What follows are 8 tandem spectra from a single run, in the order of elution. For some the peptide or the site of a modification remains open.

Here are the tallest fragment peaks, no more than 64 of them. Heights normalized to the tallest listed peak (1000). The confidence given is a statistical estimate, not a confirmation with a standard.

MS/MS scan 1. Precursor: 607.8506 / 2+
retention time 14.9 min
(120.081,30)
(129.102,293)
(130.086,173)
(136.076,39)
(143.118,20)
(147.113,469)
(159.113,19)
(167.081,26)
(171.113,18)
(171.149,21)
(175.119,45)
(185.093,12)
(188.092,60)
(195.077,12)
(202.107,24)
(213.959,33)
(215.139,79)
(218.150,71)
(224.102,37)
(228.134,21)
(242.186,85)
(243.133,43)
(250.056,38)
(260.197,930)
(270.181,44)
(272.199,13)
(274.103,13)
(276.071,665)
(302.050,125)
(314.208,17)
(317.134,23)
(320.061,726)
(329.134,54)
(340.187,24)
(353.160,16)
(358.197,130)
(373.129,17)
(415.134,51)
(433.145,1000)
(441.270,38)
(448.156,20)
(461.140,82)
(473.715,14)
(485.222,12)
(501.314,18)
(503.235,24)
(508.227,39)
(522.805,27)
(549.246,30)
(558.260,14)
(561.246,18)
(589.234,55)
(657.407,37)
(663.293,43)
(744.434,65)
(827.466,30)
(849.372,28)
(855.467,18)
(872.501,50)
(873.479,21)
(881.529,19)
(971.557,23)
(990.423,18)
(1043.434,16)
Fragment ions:
175.119 y1
501.314 y5
657.407 y7
744.434 y8
872.501 y9
971.557 y10
243.133 b2
855.467 y9-NH3
215.139 a2
314.208 a3
Candidate: EIVQSGVVAVGR isolated at M+1, 60% or something else, 40%
Neutral mass: 1213.687 Da (M+1 peak)

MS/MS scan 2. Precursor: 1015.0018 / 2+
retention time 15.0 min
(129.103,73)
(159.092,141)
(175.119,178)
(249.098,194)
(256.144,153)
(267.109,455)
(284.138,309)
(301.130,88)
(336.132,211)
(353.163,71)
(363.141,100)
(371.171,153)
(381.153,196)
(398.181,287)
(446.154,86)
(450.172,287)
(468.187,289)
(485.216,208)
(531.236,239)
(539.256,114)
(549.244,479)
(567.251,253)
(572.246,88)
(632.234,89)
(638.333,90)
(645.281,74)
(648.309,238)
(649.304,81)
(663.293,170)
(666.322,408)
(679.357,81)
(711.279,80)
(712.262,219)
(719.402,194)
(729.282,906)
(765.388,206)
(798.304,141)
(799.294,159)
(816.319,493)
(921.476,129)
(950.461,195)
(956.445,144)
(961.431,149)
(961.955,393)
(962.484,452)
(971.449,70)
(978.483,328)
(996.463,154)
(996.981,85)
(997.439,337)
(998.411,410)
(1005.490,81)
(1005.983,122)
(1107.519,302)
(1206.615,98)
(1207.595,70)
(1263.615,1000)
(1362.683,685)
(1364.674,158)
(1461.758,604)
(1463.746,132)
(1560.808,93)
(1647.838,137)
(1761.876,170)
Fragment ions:
175.119 y1
719.402 y7
978.483 y10
1107.519 y11
1206.615 y12
1263.615 y13
1362.683 y14
1461.758 y15
1560.808 y16
1647.838 y17
1761.876 y18
267.109 b2
381.153 b3
468.187 b4
567.251 b5
666.322 b6
765.388 b7
921.476 b9
249.098 b2-H2O
363.141 b3-H2O
450.172 b4-H2O
549.244 b5-H2O
648.309 b6-H2O
649.304 b6-NH3
353.163 a3
539.256 a5
1005.490 precursor-H2O++
1005.983 precursor-NH3++
Candidate: EHNSVVVGVEGSDTASTALR isolated at M+1, 99%
Calculated mass: 2026.9920 Da
Neutral mass: 2027.989 Da (M+1 peak)

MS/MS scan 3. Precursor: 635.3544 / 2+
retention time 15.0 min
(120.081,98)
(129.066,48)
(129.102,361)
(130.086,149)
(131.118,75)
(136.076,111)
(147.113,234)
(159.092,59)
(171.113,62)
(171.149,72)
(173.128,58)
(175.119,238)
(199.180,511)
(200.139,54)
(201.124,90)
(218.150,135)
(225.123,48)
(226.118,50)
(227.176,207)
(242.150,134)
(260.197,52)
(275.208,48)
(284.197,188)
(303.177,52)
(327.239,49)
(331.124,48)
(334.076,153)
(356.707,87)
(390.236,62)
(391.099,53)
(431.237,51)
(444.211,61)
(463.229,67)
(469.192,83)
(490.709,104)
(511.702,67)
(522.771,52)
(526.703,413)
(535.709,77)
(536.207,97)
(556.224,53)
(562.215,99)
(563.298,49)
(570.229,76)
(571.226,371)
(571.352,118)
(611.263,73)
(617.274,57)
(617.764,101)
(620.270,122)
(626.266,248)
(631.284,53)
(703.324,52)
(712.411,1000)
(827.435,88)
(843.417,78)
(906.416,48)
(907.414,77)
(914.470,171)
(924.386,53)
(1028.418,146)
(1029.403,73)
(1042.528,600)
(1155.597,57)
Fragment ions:
175.119 y1
303.177 y2
431.237 y3
712.411 y6
356.707 y6++
827.435 y7
914.470 y8
1042.528 y10
227.176 b2
284.197 b3
199.180 a2
242.150 internal LGA
331.124 internal GASD
Candidate: ILGASDPALQQR isolated at M+1, 99%
Calculated mass: 1267.6884 Da
Neutral mass: 1268.694 Da (M+1 peak)

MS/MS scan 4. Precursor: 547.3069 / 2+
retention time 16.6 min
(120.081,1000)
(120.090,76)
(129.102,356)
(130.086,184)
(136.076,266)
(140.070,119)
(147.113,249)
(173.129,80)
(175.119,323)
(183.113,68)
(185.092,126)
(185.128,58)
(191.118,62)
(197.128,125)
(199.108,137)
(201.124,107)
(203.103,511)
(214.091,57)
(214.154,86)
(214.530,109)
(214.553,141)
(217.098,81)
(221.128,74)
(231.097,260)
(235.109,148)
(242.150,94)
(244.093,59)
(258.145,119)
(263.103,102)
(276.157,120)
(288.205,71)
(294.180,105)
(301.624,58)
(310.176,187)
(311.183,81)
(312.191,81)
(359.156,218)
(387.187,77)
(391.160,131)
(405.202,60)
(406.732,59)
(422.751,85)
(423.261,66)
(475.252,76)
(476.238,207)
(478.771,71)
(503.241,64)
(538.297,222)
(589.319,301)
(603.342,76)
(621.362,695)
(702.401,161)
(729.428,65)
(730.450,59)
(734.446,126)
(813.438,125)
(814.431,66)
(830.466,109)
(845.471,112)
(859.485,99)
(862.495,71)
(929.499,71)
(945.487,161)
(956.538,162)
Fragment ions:
147.113 y1
310.176 y2
423.261 y3
621.362 y5
311.183 y5++
734.446 y6
862.495 y7
231.097 b2
359.156 b3
129.102 y1-H2O
130.086 y1-NH3
845.471 y7-NH3
422.751 y7-H2O++
203.103 a2
294.180 internal IPT-H2O
312.191 internal IPT
475.252 internal PTIY
136.076 Imm-Y
Candidate: TEQIPTIYK isolated at M+1, 90%
Calculated mass: 1091.5863 Da
Neutral mass: 1092.599 Da (M+1 peak)

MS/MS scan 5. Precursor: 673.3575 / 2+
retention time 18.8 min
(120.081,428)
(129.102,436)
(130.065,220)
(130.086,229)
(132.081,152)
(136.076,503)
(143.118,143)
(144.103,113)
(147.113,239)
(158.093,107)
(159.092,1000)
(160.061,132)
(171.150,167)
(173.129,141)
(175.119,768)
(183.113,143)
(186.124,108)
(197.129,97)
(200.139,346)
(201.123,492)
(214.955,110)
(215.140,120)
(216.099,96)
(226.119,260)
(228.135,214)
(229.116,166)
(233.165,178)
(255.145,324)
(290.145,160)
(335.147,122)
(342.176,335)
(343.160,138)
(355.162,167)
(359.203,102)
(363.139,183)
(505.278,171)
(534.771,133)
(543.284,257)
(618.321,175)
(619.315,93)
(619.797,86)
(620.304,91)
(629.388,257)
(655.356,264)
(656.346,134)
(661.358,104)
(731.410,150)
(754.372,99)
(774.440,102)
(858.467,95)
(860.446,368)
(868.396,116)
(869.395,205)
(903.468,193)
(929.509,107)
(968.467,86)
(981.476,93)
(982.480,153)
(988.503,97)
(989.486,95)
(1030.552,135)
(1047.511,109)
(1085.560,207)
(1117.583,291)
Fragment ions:
147.113 y1
661.358 y7
774.440 y8
903.468 y9
229.116 b2
343.160 b3
129.102 y1-H2O
130.086 y1-NH3
200.139 y2-H2O
543.284 y6-NH3
201.123 a2
Candidate: DINVELTGVDAAK isolated at M+1, 80% or something else, 20%
Neutral mass: 1344.700 Da (M+1 peak)

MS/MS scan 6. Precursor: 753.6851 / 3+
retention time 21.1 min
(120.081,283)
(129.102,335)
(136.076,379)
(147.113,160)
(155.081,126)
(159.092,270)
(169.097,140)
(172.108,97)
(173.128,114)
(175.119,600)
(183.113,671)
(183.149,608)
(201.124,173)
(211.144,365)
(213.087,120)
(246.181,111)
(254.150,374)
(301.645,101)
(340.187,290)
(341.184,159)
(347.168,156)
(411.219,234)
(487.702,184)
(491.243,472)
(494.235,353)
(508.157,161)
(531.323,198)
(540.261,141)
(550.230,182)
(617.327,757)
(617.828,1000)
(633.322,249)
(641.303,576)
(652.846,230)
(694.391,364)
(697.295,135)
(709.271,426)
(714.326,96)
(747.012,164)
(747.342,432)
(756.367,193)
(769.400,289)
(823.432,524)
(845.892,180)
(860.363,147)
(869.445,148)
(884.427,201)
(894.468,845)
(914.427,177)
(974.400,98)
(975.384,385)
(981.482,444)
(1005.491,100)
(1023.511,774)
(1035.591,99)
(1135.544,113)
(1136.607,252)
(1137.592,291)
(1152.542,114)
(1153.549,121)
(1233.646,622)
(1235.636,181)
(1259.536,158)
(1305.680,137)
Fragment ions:
175.119 y1
347.168 y3
494.235 y4
641.303 y5
769.400 y6
884.427 y7
981.482 y8
491.243 y8++
1152.542 y10
633.322 y11++
845.892 y14++
914.427 y15++
714.326 b6
550.230 b5-NH3
697.295 b6-NH3
860.363 b7-NH3
974.400 b8-H2O
975.384 b8-NH3
487.702 b8-H2O++
1259.536 b11-NH3
172.108 a2
747.012 precursor-H2O+++
747.342 precursor-NH3+++
341.184 internal PDK
120.081 Imm-F
136.076 Imm-Y
1153.549 y10 iso1
Candidate: QATEHFYDLGNPDKFFGDR isolated at M+2, 99%
Calculated mass: 2256.0236 Da
Neutral mass: 2258.033 Da (M+2 peak)

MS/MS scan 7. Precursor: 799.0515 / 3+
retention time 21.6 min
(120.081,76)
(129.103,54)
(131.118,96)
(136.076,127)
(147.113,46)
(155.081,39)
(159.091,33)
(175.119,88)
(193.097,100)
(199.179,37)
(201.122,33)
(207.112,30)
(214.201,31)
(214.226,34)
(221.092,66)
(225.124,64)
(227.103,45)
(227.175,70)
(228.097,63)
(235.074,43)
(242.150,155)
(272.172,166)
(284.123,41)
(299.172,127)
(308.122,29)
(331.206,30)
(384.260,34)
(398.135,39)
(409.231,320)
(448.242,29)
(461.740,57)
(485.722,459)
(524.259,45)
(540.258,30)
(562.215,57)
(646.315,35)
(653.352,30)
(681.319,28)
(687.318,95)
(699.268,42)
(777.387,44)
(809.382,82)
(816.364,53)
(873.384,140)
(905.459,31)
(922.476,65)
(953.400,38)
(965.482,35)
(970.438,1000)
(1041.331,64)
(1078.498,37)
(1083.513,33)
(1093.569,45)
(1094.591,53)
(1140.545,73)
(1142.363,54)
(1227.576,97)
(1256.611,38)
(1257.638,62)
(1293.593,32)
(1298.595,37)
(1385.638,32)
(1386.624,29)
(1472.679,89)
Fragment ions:
175.119 y1
272.172 y2
409.231 y3
524.259 y4
687.318 y5
816.364 y6
873.384 y7
970.438 y8
485.722 y8++
1083.513 y9
1140.545 y10
1227.576 y11
1385.638 y13
1472.679 y14
242.150 b2
299.172 b3
809.382 b7
922.476 b8
225.124 b2-NH3
777.387 precursor-CH4SO+++
155.081 internal PG
201.122 internal LS
235.074 internal SM(ox)
284.123 internal PGE
398.135 internal SM(ox)Y
562.215 internal PGEYD
136.076 Imm-Y
Candidate: LQGLSM(ox)YISSASGLPGEYDHPR isolated at M+1, 99%
Calculated mass: 2393.1322 Da
Neutral mass: 2394.133 Da (M+1 peak)

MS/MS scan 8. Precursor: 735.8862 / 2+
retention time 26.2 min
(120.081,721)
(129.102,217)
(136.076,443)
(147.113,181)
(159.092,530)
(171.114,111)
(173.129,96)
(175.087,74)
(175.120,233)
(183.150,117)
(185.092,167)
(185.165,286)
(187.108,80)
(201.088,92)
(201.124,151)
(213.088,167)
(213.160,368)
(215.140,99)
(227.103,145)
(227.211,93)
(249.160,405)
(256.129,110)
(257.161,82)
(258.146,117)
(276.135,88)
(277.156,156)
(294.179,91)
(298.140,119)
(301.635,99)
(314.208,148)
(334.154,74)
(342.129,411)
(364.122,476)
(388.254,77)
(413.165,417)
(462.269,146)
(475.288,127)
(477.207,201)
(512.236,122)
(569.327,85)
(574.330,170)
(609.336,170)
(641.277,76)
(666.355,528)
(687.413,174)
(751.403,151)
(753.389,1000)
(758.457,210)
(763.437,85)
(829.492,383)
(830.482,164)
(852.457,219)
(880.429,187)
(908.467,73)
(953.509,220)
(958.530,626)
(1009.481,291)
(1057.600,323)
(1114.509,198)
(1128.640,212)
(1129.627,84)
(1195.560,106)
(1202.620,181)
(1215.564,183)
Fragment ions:
175.120 y1
574.330 y5
687.413 y6
758.457 y7
829.492 y8
958.530 y9
1057.600 y10
1128.640 y11
213.088 b2
342.129 b3
413.165 b4
512.236 b5
641.277 b6
185.092 a2
298.140 internal PEA
Candidate: DPEAVEAALANLTR isolated at M+1, 99%
Calculated mass: 1468.7522 Da
Neutral mass: 1469.758 Da (M+1 peak)

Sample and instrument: Digestion was done with trypsin. The measurements used Q Exactive HF as the mass spectrometer and HCD for fragmentation.